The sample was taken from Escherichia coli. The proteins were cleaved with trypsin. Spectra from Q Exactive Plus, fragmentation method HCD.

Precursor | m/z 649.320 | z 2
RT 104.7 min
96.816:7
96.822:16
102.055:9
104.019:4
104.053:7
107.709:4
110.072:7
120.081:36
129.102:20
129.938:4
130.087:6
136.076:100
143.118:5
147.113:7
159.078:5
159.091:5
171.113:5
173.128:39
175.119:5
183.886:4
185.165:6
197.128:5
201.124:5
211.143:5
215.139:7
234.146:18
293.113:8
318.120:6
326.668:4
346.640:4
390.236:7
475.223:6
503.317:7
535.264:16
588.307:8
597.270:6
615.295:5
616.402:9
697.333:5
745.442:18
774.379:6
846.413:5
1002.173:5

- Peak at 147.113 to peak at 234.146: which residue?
  For a gap of 87.033, the match is serine (S), with residue mass 87.032.

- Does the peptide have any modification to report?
  Yes, the peptide bears cyclisation to pyroglutamate on the N-terminus.

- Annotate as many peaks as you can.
  102.055 → imm E
129.102 → y(1)-H2O
130.087 → y(1)-NH3
136.076 → imm Y
147.113 → y(1)
234.146 → y(2)
390.236 → y(4)
503.317 → y(5)
616.402 → y(6)
745.442 → y(7)

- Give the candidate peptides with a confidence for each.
  (-17.03)-QDYYEILGVSK
Est. probability: 99%